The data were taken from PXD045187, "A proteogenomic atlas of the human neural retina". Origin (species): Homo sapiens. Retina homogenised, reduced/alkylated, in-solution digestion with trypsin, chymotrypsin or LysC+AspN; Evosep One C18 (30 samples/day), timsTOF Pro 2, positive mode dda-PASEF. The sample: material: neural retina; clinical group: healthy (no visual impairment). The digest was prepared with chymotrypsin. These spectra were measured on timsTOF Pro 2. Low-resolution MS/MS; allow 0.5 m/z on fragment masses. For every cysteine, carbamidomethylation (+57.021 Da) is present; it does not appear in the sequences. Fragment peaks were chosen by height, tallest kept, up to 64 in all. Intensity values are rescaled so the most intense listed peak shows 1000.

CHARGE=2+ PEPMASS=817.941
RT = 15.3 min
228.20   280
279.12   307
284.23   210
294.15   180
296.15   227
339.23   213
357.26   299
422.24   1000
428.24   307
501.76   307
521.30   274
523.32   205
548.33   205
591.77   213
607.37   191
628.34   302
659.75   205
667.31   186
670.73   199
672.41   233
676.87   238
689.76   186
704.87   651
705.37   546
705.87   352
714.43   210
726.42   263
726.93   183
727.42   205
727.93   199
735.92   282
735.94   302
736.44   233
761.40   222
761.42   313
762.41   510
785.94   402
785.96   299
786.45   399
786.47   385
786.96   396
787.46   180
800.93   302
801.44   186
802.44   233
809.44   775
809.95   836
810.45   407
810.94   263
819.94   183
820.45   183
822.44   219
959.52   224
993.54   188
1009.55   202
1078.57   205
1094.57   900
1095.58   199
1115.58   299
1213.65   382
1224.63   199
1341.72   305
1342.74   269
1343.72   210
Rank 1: LLGAGESGKSTIVKQM(ox) (0.99)
Modified residues: oxidation on M16 | Elemental formula: C69H123N19O24S | Calculated mass: 1633.8709 Da | Intensity explained: 29% | Peptide ends: one end was not made by the enzyme | Stretches of unproven order: A4-E6, G8-K9, S10-I12, Q15-M16
Matched peaks:
mz,ion
422.24,y3
1094.57,y10
704.87,y14^2
1213.65,b13
761.42,y15^2
1341.72,b14
628.34,b7
521.30,y4
1342.74,b14 iso1
822.44,y7
284.23,b3
523.32,b6-18
1095.58,y10 iso1
607.37,b13^2
667.31,b8-18
294.15,y2